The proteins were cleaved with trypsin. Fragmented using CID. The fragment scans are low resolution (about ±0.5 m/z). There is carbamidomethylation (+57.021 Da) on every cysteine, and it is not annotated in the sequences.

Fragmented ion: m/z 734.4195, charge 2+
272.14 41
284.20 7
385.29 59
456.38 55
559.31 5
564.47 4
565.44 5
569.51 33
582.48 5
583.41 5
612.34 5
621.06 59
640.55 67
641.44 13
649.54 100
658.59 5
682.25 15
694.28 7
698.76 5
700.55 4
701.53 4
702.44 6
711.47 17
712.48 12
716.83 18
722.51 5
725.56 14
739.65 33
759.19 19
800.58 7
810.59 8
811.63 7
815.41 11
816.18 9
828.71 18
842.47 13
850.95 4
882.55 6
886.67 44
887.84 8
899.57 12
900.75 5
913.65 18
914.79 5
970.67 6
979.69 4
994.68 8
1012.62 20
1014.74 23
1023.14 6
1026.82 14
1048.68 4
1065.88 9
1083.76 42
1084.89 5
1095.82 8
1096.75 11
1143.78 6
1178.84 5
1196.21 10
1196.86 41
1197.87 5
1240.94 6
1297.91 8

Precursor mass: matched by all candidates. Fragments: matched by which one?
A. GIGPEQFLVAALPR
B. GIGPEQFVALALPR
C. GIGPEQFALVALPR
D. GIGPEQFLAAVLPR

B: GIGPEQFVALALPR.

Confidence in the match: 0.99
Annotation:
* 272.14 = y2
* 385.29 = y3
* 456.38 = y4
* 564.47 = b6-H2O
* 565.44 = b6-NH3
* 569.51 = y5
* 582.48 = b6
* 621.06 = y11 2+
* 640.55 = y6
* 641.44 = y6 iso1
* 649.54 = y12 2+
* 711.47 = b7-H2O
* 722.51 = y7-NH3
* 725.56 = p-H2O 2+
* 739.65 = y7
* 800.58 = a8
* 810.59 = b8-H2O
* 882.55 = b9-NH3
* 886.67 = y8
* 887.84 = y8 iso1
* 899.57 = b9
* 900.75 = b9 iso1
* 994.68 = b10-H2O
* 1012.62 = b10
* 1014.74 = y9
* 1083.76 = b11
* 1084.89 = b11 iso1
* 1143.78 = y10
* 1178.84 = b12-H2O
* 1196.86 = b12
* 1197.87 = b12 iso1
* 1240.94 = y11
* 1297.91 = y12